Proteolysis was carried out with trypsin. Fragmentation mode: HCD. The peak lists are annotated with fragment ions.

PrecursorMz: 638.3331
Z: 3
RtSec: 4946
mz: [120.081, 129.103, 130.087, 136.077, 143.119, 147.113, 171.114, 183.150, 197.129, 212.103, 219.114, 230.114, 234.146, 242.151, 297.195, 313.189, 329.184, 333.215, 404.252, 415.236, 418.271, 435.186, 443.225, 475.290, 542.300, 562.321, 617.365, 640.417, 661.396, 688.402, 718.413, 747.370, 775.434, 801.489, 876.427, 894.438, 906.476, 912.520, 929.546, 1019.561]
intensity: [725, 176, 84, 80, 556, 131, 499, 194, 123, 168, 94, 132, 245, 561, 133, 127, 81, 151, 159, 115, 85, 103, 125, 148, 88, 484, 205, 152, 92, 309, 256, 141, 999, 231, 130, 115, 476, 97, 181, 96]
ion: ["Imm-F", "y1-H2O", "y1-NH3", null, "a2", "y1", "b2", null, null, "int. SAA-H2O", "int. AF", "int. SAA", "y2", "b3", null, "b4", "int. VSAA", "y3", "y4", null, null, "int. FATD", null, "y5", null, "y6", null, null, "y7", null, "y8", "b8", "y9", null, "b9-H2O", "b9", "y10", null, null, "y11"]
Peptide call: GLAAFATDFLMGGVSAAVSK (secure, 99%)
Modifications: none
Chemical formula: C86H137N21O26S
Calculated mass: 1911.9764 Da
Precursor mass error: +0.5 ppm
Matched intensity: 77%
Backbone bonds with an ion: 15 of 19
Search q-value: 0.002
Precursor neutral mass: 1911.977 Da